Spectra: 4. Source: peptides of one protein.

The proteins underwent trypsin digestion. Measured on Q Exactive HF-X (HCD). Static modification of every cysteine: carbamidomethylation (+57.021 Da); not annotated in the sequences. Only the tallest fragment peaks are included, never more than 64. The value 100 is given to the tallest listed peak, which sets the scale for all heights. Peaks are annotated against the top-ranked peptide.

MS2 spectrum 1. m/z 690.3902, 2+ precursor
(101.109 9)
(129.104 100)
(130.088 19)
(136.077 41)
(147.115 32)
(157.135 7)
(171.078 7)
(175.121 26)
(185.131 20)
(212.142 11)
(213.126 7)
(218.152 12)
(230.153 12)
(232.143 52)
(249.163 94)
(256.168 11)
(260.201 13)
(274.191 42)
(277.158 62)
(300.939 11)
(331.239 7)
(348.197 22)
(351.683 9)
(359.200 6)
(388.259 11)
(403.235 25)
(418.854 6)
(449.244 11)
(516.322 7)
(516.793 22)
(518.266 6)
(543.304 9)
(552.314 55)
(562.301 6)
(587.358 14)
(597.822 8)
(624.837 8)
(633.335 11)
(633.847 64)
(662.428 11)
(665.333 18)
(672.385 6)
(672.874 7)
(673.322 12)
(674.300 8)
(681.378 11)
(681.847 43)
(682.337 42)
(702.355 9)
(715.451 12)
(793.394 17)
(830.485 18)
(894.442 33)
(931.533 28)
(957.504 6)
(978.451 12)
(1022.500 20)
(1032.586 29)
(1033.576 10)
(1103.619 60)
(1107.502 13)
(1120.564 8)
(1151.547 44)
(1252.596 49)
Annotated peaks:
- immonium K, 101.109
- y1-H2O+, 129.104
- y1-NH3+, 130.088
- immonium Y, 136.077
- y1+, 147.115
- internal AL-CO, 157.135
- internal AL, 185.131
- a2+, 249.163
- y2+, 260.201
- b2+, 277.158
- y3+, 331.239
- b3+, 348.197
- y4+, 388.259
- b4+, 449.244
- y5+, 516.322
- y10++, 516.793
- y11-H2O++, 543.304
- y11++, 552.314
- y6+, 587.358
- y12-H2O++, 624.837
- y12++, 633.847
- precursor-H2O++, 681.378
- y7+, 715.451
- y8+, 830.485
- y9+, 931.533
- y10+, 1032.586
- y11+, 1103.619
Candidate peptides: {"IYATTDKAQGALK": "99%"}
Probable co-eluting peptide: KTEQTQFDEVR, charge 2, m/z 690.85; its peaks: y1+ 175.121, b2+ 230.153, y2+ 274.191, b3+ 359.200, y3+ 403.235, y4+ 518.266, y5+ 665.333, y6+ 793.394, y7+ 894.442, y8+ 1022.500, y9+ 1151.547, y10+ 1252.596

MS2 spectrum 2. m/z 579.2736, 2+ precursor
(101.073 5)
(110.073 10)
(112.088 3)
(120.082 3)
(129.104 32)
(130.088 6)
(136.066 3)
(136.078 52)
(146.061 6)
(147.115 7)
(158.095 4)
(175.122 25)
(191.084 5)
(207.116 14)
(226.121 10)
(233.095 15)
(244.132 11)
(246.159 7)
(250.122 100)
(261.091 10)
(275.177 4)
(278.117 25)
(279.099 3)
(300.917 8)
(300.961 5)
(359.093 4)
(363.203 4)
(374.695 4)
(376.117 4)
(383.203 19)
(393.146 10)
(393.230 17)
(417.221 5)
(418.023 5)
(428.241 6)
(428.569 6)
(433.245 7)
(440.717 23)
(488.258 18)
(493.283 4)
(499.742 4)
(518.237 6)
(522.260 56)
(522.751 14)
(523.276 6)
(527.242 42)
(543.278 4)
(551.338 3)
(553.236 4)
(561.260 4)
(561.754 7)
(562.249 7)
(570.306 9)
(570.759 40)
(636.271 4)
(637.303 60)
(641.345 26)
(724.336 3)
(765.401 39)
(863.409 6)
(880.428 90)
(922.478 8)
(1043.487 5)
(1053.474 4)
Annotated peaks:
- immonium R-NH3, 112.088
- immonium F, 120.082
- immonium Y, 136.078
- y1-NH3+, 158.095
- y1+, 175.122
- internal DK, 244.132
- y2+, 246.159
- a2+, 250.122
- b2-NH3+, 261.091
- b2+, 278.117
- internal YD, 279.099
- b3-NH3+, 376.117
- y6++, 383.203
- b3+, 393.146
- y3+, 393.230
- y7++, 440.717
- precursor-NH3++, 570.759
- b5+, 636.271
- y5+, 637.303
- y6+, 765.401
- y7-NH3+, 863.409
- y7+, 880.428
- y8+, 1043.487
Candidate peptides: {"NYDKDEFAR": "99%"}

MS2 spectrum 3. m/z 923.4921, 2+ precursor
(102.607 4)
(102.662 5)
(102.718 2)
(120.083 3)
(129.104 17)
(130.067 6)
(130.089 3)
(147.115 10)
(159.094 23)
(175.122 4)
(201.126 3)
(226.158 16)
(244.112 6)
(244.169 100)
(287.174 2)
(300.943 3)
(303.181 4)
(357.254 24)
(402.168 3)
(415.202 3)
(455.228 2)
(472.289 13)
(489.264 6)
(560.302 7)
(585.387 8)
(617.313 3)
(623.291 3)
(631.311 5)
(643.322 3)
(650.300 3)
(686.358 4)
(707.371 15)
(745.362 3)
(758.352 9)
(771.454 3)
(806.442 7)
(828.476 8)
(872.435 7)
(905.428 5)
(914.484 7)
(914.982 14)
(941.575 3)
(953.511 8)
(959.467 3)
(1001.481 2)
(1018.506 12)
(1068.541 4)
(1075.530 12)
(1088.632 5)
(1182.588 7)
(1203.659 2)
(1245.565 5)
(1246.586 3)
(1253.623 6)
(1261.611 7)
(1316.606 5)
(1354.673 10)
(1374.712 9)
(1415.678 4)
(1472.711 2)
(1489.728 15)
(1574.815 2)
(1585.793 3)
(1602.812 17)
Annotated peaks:
- immonium F, 120.083
- y1-H2O+, 129.104
- y1-NH3+, 130.089
- y1+, 147.115
- immonium W, 159.094
- y2-H2O+, 226.158
- internal GW, 244.112
- y2+, 244.169
- b3+, 287.174
- y3+, 357.254
- internal WID, 415.202
- b5-NH3+, 455.228
- y4+, 472.289
- b12++, 631.311
- b7+, 643.322
- b14++, 745.362
- b8+, 758.352
- y6+, 771.454
- y7+, 828.476
- b9+, 905.428
- precursor-H2O++, 914.484
- precursor-NH3++, 914.982
- b10-NH3+, 1001.481
- b10+, 1018.506
- b11+, 1075.530
- y9+, 1088.632
- y10+, 1203.659
- b12+, 1261.611
- y12+, 1374.712
- b14-NH3+, 1472.711
- b14+, 1489.728
- a15+, 1574.815
- b15-NH3+, 1585.793
- b15+, 1602.812
Candidate peptides: {"KGTGQGNDFLGWIDLPK": "99%"}
Probable co-eluting peptide: LREDATWSNGDAVTANDFVFAWQR, charge 3, m/z 923.78; its peaks: y1+ 175.122, y2+ 303.181, y3+ 489.264, y4+ 560.302, b6+ 686.358, y5+ 707.371, y6+ 806.442, b7+ 872.435, y7+ 953.511, b8+ 959.467, y8+ 1068.541, y9+ 1182.588, b11+ 1245.565, y10+ 1253.623, b12+ 1316.606, y11+ 1354.673, b13+ 1415.678

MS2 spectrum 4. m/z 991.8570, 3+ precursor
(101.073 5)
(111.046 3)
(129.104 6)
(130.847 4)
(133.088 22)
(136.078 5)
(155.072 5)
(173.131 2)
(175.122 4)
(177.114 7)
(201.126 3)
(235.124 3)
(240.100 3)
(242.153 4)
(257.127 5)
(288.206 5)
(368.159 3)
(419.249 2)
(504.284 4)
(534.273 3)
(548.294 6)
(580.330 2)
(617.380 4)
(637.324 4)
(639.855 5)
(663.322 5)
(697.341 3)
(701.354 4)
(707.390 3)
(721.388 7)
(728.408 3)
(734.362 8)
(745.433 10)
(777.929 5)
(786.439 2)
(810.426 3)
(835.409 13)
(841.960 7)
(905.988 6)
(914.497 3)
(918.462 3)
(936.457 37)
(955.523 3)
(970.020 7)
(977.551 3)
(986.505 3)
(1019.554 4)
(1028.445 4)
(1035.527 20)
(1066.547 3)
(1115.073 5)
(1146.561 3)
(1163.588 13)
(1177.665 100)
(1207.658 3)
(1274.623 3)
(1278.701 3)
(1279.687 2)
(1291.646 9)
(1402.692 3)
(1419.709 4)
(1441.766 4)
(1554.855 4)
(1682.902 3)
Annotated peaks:
- immonium Q, 101.073
- immonium Y, 136.078
- y1+, 175.122
- a2+, 201.126
- internal PH, 235.124
- internal LQ, 242.153
- internal QQ, 257.127
- y2+, 288.206
- y3+, 419.249
- b4+, 504.284
- internal PHEVA, 534.273
- y4+, 548.294
- b5+, 617.380
- y11-H2O++, 637.324
- b11++, 639.855
- y5+, 663.322
- internal PHEVAY, 697.341
- y12-H2O++, 701.354
- b12++, 721.388
- b6-NH3+, 728.408
- y6+, 734.362
- b6+, 745.433
- b13++, 777.929
- y7+, 835.409
- b14++, 841.960
- b15++, 905.988
- y8+, 936.457
- b16++, 970.020
- b17++, 1019.554
- y9+, 1035.527
- y18++, 1066.547
- y19++, 1115.073
- y10-NH3+, 1146.561
- y10+, 1163.588
- b10+, 1207.658
- y11-NH3+, 1274.623
- b11+, 1278.701
- y11+, 1291.646
- y12-NH3+, 1402.692
- y12+, 1419.709
- b12+, 1441.766
- b13+, 1554.855
- b14+, 1682.902
Candidate peptides: {"IDKFLQPHEVAYLQQQVTTADEMLR": "99%"}

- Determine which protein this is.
  Glucose-6-phosphate isomerase (pgi, A0AAW9K0W1, Carnobacterium maltaromaticum).

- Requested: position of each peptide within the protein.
  IDKFLQPHEVAYLQQQVTTADEMLR (11-35), KGTGQGNDFLGWIDLPK (36-52), NYDKDEFAR (53-61), IYATTDKAQGALK (175-187).

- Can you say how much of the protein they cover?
  Sequence coverage is 14% (64 of 448 residues).